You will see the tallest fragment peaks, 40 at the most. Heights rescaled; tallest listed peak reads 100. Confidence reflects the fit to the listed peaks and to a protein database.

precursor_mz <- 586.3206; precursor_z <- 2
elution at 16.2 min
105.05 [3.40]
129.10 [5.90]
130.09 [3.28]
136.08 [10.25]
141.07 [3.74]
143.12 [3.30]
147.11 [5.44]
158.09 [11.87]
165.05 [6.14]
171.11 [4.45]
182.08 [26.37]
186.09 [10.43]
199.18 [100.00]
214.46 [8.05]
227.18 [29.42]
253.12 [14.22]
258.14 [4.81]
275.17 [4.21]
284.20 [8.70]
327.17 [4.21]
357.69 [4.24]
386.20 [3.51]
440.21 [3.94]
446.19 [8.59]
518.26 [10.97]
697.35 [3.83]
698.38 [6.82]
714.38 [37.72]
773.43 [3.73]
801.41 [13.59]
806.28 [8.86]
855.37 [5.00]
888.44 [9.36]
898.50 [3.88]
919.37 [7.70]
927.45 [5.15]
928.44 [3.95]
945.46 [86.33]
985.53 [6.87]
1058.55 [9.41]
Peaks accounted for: 147.11 = y1 | 275.17 = y2 | 518.26 = y4 | 714.38 = y6 | 357.69 = y6++ | 801.41 = y7 | 888.44 = y8 | 945.46 = y9 | 1058.55 = y10 | 227.18 = b2 | 284.20 = b3 | 129.10 = y1-H2O | 130.09 = y1-NH3 | 258.14 = y2-NH3 | 386.20 = y3-H2O | 697.35 = y6-NH3 | 927.45 = y9-H2O | 928.44 = y9-NH3 | 199.18 = a2 | 143.12 = internal LG-CO | 171.11 = internal LG | 440.21 = internal PVNE
Candidate sequences:
#1 LLGSSPVNEQK, 0.99
Modified residues: none; Chemical formula: C50H86N14O18; Precursor mass error: +1.9 ppm; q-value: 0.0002; Precursor neutral mass: 1170.627 Da; Order not fixed by the main ion series: P6-V7, N8-E9

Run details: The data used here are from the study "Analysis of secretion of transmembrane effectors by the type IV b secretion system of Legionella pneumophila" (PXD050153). Organism of origin: Legionella pneumophila. Digestion enzyme: trypsin. For these measurements the instrument was Q Exactive and fragmentation was done by HCD.